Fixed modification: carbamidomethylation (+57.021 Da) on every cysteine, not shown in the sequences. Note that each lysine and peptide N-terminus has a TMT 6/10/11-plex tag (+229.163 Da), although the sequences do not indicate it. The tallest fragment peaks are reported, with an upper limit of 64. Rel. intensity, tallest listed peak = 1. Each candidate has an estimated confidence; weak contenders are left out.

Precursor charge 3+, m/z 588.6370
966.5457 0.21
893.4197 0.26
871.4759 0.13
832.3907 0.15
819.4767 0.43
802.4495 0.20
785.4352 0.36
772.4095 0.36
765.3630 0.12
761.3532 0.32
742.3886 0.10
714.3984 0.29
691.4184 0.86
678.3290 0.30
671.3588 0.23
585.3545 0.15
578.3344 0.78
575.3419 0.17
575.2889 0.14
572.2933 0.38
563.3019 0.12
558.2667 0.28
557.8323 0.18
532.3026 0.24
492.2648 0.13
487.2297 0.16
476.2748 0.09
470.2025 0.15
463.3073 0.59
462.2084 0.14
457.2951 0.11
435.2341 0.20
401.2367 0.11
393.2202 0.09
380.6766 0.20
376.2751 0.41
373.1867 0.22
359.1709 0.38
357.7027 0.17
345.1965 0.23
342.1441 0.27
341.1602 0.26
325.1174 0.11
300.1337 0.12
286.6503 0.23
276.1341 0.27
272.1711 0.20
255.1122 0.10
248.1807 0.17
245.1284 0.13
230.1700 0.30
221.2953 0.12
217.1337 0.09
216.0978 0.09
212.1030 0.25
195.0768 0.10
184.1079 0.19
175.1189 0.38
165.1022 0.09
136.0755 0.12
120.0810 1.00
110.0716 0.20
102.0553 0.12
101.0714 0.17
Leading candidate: NLQEAFAGESQANR [very high]
Modifications: only the fixed ones
Monoisotopic mass: 1762.8801 Da
Precursor error: +5.1 ppm
Matched intensity: 27%
Bonds covered: 8 of 13
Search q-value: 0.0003
Organism: Oceanidesulfovibrio marinus
Neutral mass: 1762.889 Da
Peak identities: 101.0714 (imm(Q)); 102.0553 (imm(E)); 120.0810 (imm(F)); 175.1189 (y1); 230.1700 (whole tag); 276.1341 (internal FAG); 457.2951 (b2); 558.2667 (y5-17); 575.2889 (y5); 585.3545 (b3); 714.3984 (b4); 761.3532 (y7); 785.4352 (b5); 832.3907 (y8)

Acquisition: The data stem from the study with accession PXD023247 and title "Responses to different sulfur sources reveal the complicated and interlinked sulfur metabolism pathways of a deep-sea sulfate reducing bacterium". Organism of origin: Oceanidesulfovibrio marinus. The sample: run type: fraction series; strain: CS1; material: cells. Digestion enzyme: trypsin. Fragmentation was carried out by HCD, with Q Exactive Plus as the instrument.